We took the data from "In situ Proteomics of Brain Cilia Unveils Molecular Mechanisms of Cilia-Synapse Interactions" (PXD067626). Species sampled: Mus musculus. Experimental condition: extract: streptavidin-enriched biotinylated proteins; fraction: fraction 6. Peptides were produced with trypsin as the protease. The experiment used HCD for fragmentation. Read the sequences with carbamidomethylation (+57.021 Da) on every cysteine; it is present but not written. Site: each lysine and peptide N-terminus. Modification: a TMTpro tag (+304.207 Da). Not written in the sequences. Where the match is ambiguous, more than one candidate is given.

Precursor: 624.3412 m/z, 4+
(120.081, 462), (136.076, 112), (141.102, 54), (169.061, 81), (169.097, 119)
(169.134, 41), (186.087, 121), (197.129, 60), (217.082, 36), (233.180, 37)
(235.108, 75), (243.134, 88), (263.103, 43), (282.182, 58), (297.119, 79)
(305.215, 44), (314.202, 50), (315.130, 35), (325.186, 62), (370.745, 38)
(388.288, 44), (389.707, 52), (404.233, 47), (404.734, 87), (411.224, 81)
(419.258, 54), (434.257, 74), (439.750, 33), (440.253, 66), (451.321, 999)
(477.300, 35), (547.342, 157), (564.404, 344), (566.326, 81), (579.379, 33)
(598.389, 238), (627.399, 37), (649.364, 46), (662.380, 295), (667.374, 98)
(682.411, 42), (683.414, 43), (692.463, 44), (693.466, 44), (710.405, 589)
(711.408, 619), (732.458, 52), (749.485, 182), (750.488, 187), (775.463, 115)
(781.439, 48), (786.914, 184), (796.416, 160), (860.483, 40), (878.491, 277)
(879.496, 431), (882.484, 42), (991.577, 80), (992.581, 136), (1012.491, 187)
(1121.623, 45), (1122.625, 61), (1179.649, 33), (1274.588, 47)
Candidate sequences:
* TAANIFPVLEDHTSENK (0.85)
Formula: C98[13C]14H178N24[15N]4O35; Monoisotopic mass: 2493.3360 Da; Mass error: -0.1 ppm; Explained intensity: 27%; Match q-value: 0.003; From protein: Reticulon-4 (Rtn4, Q99P72); Taxon: Mus musculus
Peaks accounted for: y1 at 451.321, F immonium at 120.081, b4 at 662.380, y11++ at 786.914, b5 at 775.463, y4 at 781.439, cleaved tag at 305.215, y5 at 882.484, b2 at 477.300